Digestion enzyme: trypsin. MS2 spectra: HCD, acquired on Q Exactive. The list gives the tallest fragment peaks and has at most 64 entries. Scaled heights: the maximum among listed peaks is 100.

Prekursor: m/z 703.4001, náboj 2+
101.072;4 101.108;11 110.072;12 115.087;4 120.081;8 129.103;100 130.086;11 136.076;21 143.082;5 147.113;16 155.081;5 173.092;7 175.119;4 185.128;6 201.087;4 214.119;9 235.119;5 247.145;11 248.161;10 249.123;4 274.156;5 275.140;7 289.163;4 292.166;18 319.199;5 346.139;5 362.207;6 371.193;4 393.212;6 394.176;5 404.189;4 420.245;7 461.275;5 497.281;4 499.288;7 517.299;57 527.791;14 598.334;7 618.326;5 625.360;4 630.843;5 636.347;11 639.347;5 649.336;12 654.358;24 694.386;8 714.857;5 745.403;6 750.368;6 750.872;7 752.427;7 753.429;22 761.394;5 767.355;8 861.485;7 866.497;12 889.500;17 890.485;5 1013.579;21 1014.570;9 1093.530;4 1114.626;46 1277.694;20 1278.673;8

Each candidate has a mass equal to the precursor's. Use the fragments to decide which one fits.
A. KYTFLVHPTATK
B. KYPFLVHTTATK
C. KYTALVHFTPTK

Which one? A, KYTFLVHPTATK. Matches among the b and y ions: 15 for A, 8 for B and 8 for C.

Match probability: 0.99
Annotation: a1 (101.108); immonium H (110.072); immonium F (120.081); y1-H2O (129.103); y1-NH3 (130.086); immonium Y (136.076); y1 (147.113); int(TA-H2O) (155.081); int(TA) (173.092); int(HP) (235.119); y2 (248.161); int(TF) (249.123); b2-H2O (274.156); b2-NH3 (275.140); b2 (292.166); y3 (319.199); int(TFL) (362.207); int(PTAT) (371.193); b3 (393.212); y4 (420.245); int(TFLV) (461.275); y5-H2O (499.288); y5 (517.299); y11-NH3²⁺ (630.843); b5-NH3 (636.347); y11²⁺ (639.347); y6 (654.358); parent-H2O²⁺ (694.386); b6 (752.427); y7 (753.429); b7 (889.500); y9 (1013.579); y10 (1114.626); y11 (1277.694)